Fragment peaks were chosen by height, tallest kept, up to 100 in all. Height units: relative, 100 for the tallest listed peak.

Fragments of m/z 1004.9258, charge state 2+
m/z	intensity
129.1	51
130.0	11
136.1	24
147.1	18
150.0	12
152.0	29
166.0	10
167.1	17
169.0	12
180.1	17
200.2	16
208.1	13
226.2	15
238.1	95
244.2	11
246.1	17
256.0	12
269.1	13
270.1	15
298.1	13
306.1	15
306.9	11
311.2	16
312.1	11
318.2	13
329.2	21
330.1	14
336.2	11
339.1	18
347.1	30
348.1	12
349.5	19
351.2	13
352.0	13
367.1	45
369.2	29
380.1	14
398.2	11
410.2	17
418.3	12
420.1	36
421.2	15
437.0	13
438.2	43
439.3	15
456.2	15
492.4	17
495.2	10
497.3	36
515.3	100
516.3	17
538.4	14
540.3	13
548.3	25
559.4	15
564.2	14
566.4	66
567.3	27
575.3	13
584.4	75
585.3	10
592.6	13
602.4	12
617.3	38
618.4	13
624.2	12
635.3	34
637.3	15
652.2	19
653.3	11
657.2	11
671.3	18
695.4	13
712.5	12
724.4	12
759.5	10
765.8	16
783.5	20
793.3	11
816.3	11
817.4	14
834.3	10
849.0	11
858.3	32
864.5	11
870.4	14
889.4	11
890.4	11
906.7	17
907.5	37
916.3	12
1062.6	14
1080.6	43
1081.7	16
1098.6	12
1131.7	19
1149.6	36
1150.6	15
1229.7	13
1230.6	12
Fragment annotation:
m/z 147.1: y1
m/z 246.1: y2
m/z 347.1: y3
m/z 418.3: y4
m/z 515.3: y5
m/z 336.2: b3
m/z 129.1: y1-H2O
m/z 329.2: y3-H2O
m/z 584.4: y6-H3PO4
m/z 712.5: y7-H3PO4
m/z 783.5: y8-H3PO4
m/z 1080.6: y11-H3PO4
m/z 167.1: b2-H3PO4
m/z 238.1: b3-H3PO4
m/z 318.2: b3-H2O
m/z 367.1: b4-H3PO4
m/z 438.2: b5-H3PO4
m/z 566.4: b6-H3PO4
m/z 439.3: b5-H3PO4 iso1
m/z 516.3: y5 iso1
m/z 567.3: b6-H3PO4 iso1
m/z 585.3: y6-H3PO4 iso1
Assignment: S(+79.97)PAEAKS(+79.97)PAEAKS(+79.97)PATVK, 0.99
PTMs: phosphorylation on S1, phosphorylation on S7 and phosphorylation on S13; Matched intensity: 38%; Bonds covered: 6 of 17; Neutral mass: 2007.837 Da; Stretches of unproven order: S1-A3, E4-S13

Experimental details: Sample source (organism): Mus musculus. MS instrument: Orbitrap Fusion Lumos. The fragment scans are low resolution (about ±0.5 m/z).